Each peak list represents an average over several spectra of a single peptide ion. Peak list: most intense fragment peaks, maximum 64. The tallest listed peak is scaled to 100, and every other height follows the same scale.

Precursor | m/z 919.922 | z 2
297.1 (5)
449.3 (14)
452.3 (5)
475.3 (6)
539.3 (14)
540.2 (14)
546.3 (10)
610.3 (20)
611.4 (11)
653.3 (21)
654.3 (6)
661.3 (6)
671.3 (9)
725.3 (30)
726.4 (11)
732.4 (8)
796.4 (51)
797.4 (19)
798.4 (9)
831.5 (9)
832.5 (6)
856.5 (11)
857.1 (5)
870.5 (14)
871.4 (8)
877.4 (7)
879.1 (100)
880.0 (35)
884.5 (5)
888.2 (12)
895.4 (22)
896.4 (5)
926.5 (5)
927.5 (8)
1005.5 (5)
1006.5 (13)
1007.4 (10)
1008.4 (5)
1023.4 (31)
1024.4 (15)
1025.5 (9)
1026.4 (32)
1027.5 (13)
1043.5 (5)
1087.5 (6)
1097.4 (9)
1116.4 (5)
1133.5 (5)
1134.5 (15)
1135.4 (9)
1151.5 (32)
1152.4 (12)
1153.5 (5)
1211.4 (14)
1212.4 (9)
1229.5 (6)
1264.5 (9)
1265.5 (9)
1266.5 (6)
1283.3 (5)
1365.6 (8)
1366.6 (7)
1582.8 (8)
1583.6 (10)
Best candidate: QQGC[+57.0215]TLQQVADASGM[+15.9949]TK, 99%
Modifications: carbamidomethylation on C4 and oxidation on M15 | Molecular formula: C72H123N23O29S2 | Intensity explained: 55% | Backbone bonds with an ion: 11 of 16 | Protein: Trifunctional NAD biosynthesis/regulator protein NadR (nadR, P27278) | Location: 13-29 | Protein's organism: Escherichia coli
Fragment matches: 297.1 b3-NH3, 452.3 y4, 539.3 y5, 610.3 y6, 671.3 b6-NH3, 725.3 y7, 726.4 y7 13C, 796.4 y8, 797.4 y8 13C, 877.4 y9-H2O, 895.4 y9, 896.4 y9 13C, 926.5 b8-H2O, 927.5 b8-NH3, 1005.5 y10-H2O, 1006.5 y10-NH3, 1007.4 y10-NH3 13C, 1023.4 y10, 1024.4 y10 13C, 1026.4 b9-NH3, 1027.5 b9-NH3 13C, 1043.5 b9, 1097.4 b10-NH3, 1133.5 y11-H2O, 1134.5 y11-NH3, 1135.4 y11-NH3 13C, 1151.5 y11, 1152.4 y11 13C, 1229.5 b11, 1264.5 y12, 1265.5 y12 13C, 1365.6 y13, 1366.6 y13 13C, 1582.8 y15

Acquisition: Sample from Escherichia coli. Ion dissociation was performed by CID. Expect fragment mass errors of up to 0.5 m/z.